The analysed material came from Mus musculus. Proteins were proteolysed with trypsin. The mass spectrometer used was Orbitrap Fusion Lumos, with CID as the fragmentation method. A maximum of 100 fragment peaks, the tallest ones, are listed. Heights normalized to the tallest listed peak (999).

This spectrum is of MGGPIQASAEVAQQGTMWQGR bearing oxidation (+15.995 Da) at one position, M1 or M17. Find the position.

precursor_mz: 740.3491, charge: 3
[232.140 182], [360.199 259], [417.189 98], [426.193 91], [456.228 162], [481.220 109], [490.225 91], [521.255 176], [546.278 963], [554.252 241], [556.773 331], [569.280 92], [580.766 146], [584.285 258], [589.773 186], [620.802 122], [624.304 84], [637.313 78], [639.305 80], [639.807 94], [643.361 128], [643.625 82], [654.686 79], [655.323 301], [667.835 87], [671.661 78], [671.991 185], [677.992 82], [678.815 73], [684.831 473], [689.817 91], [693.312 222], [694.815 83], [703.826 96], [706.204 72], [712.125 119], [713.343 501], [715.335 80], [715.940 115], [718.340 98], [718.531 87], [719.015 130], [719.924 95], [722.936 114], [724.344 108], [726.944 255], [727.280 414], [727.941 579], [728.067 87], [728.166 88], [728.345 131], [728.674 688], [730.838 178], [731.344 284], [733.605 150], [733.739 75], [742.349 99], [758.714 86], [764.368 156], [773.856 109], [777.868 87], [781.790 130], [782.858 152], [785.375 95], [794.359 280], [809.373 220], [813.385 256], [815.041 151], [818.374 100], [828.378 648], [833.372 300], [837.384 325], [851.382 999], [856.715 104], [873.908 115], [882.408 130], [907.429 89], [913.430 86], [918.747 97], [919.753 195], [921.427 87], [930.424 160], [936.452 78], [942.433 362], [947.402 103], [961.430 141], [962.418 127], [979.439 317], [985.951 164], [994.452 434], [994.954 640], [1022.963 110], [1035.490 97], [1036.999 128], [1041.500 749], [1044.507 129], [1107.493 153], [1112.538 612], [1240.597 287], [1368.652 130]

Site assignment: M17 (MGGPIQASAEVAQQGTM[+15.9949]WQGR). Localization to M17 is in line with y7 at 851.382, b11 at 1041.500 and b12 at 1112.538; localization to M1 is not.

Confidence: 0.99
Ion assignments:
| m/z | ion |
|---|---|
| 232.14 | y2 |
| 360.20 | y3 |
| 546.28 | y4 |
| 693.31 | y5 |
| 794.36 | y6 |
| 851.38 | y7 |
| 426.19 | y7 2+ |
| 979.44 | y8 |
| 490.23 | y8 2+ |
| 1107.49 | y9 |
| 554.25 | y9 2+ |
| 589.77 | y10 2+ |
| 639.31 | y11 2+ |
| 703.83 | y12 2+ |
| 782.86 | y14 2+ |
| 818.37 | y15 2+ |
| 882.41 | y16 2+ |
| 456.23 | b5 |
| 584.29 | b6 |
| 655.32 | b7 |
| 742.35 | b8 |
| 813.39 | b9 |
| 942.43 | b10 |
| 1041.50 | b11 |
| 1112.54 | b12 |
| 1240.60 | b13 |
| 1368.65 | b14 |
| 833.37 | y7-H2O |
| 417.19 | y7-H2O 2+ |
| 961.43 | y8-H2O |
| 962.42 | y8-NH3 |
| 481.22 | y8-H2O 2+ |
| 580.77 | y10-H2O 2+ |
| 694.82 | y12-H2O 2+ |
| 730.84 | y13-NH3 2+ |
| 773.86 | y14-H2O 2+ |
| 809.37 | y15-H2O 2+ |
| 1035.49 | y20-H2O 2+ |
| 637.31 | b7-H2O |
| 724.34 | b8-H2O |
| 719.02 | parent-CH4SO 3+ |
| 639.81 | y11 2+ iso1 |
| 731.34 | y13-NH3 2+ iso1 |